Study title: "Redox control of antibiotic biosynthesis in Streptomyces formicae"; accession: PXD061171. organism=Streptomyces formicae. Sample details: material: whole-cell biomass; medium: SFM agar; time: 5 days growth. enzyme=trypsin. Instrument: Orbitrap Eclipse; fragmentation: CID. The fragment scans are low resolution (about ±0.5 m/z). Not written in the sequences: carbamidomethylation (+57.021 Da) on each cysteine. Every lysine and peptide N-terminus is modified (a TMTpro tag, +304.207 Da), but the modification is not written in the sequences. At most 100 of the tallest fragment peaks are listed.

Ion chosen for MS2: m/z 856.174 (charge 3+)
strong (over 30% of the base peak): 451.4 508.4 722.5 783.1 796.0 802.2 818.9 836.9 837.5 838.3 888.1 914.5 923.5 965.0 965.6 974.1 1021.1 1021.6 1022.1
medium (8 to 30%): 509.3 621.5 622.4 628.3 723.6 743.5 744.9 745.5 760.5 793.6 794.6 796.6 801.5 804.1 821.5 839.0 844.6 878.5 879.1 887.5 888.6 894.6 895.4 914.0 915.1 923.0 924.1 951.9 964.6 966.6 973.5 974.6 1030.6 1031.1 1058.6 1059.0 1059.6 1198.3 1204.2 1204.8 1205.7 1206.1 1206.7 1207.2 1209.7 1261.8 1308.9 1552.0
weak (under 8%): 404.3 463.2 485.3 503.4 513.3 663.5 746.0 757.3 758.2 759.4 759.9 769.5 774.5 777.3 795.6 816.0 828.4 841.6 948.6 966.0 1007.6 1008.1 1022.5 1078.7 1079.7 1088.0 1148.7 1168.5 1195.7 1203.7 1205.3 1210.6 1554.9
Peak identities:
451.4	y1
508.4	y2
722.5	y4
793.6	y5
894.6	y6
965.6	y7
1078.7	y8
821.5	y13++
1088.0	y15++
463.2	b3++
744.9	b8++
801.5	b9++
837.5	b10++
887.5	b11++
923.0	b12++
973.5	b13++
1030.6	b14++
1059.0	b15++
948.6	y7-NH3
1206.7	b6-H2O
878.5	b11-H2O++
964.6	b13-H2O++
1021.1	b14-H2O++
621.5	y3 or y9++
509.3	y2 isotope
723.6	y4 isotope
794.6	y5 isotope
895.4	y6 isotope
1079.7	y8 isotope
Peptide call: STKPMATYLATATIGK
Match probability: 99%
Chemical formula: C97[13C]21H199N21[15N]6O32S
Monoisotopic mass: 2565.5022 Da
Share of listed intensity explained: 37%
Bond coverage: 10 of 15
Organism: Streptomyces formicae
Neutral mass: 2565.500 Da
Residues the ladder does not order: T2-K3, P4-Y8